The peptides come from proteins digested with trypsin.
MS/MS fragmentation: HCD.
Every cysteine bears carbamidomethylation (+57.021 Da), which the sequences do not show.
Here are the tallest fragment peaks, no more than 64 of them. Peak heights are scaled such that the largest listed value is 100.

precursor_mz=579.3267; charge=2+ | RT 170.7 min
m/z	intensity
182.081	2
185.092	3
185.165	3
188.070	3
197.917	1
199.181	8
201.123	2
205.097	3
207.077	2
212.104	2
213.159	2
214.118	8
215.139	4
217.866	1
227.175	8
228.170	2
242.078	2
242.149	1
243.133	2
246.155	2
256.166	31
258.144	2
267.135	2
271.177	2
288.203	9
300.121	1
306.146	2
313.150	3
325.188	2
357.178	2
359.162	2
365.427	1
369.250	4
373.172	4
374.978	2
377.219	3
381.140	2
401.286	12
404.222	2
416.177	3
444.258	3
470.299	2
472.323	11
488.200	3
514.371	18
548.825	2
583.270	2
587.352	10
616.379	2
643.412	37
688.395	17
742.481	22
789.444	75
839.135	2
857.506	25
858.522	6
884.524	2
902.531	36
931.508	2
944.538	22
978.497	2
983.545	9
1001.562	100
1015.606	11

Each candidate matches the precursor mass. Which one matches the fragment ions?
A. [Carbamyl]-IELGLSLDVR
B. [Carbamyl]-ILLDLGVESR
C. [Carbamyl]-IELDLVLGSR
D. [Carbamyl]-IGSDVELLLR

Choice D, [Carbamyl]-IGSDVELLLR. Counting the matched b and y ions gives 2 for A, 2 for B, 2 for C and 11 for D.

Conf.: very high
Ions assigned: 199.181 LL-28 internal, 214.118 b(2), 215.139 EL-28 internal, 227.175 LL internal, 243.133 EL internal, 271.177 y(2)-17, 288.203 y(2), 401.286 y(3), 416.177 b(4), 514.371 y(4), 643.412 y(5), 742.481 y(6), 857.506 y(7), 944.538 y(8), 983.545 b(9), 1001.562 y(9)